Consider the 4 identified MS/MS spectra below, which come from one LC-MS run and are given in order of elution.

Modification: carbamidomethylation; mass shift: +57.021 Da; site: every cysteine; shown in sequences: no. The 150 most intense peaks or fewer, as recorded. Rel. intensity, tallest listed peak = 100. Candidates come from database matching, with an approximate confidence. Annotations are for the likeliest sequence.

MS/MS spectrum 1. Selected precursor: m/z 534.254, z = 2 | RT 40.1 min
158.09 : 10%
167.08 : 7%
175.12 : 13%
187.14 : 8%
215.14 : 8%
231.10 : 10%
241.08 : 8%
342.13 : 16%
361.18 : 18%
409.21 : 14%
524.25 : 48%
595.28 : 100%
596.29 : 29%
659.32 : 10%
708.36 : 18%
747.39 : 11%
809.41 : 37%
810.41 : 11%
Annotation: 175.12 y1, 361.18 y3, 524.25 y4, 595.28 y5, 708.36 y6, 809.41 y7, 158.09 y1-NH3, 241.08 b2-H2O, 342.13 b3-H2O, 231.10 a2, 187.14 internal TI-CO, 215.14 internal TI, 596.29 y5 13C
Suggested sequence: EETIAYGER 0.99
Observed mass: 1066.493 Da

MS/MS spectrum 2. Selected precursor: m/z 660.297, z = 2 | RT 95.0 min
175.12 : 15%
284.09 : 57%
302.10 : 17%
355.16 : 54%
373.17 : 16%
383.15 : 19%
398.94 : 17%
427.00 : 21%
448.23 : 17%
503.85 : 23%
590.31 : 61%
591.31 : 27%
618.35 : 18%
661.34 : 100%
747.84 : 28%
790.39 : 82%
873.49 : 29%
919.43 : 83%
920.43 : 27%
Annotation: 175.12 y1, 448.23 y4, 590.31 y6, 790.39 y8, 919.43 y9, 302.10 b3, 284.09 b3-H2O, 383.15 b4-H2O, 591.31 y6 13C, 920.43 y9 13C
Suggested sequence: EGDVEEAAAAAMR 0.99
Observed mass: 1318.579 Da

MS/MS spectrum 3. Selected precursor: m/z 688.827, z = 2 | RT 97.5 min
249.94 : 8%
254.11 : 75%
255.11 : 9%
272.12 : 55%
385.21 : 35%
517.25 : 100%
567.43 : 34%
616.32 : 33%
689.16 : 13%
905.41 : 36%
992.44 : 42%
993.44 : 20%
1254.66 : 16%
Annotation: 517.25 y5, 616.32 y6, 905.41 y9, 992.44 y10, 272.12 b2, 385.21 b3, 254.11 b2-H2O, 255.11 b2-H2O 13C, 993.44 y10 13C
Suggested sequence: [+42.0106]-TQLSSSDVPGMGR 0.90
Observed mass: 1375.639 Da

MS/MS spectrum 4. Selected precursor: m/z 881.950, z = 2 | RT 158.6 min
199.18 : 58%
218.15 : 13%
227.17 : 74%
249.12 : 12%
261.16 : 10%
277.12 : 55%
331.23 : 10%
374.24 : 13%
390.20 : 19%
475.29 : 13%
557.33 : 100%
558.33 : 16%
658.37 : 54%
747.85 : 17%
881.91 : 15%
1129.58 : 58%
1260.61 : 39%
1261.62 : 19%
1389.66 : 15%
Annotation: 218.15 y2, 331.23 y3, 557.33 y5, 658.37 y6, 1129.58 y11, 1260.61 y12, 1389.66 y13, 227.17 b2, 374.24 b3, 199.18 a2, 249.12 internal FE-CO, 261.16 internal LF, 277.12 internal FE, 390.20 internal LFE, 558.33 y5 13C
Suggested sequence: ILFEMGGDEITPEIAK 0.99
Observed mass: 1761.885 Da

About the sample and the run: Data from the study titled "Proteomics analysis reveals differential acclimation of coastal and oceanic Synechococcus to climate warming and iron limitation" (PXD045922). Cells filtered onto 0.2 µm filters, proteins extracted in HEPES buffer and digested with trypsin on magnetic beads; nano reverse-phase C18 LC with 220 min gradient on Q Exactive, data-dependent top-15 MS/MS; spectral counting. The sample: organism: Synechococcus sp; material: cells; medium: Aquil synthetic seawater. Enzymatic digestion was performed using trypsin. The instrument used was Q Exactive.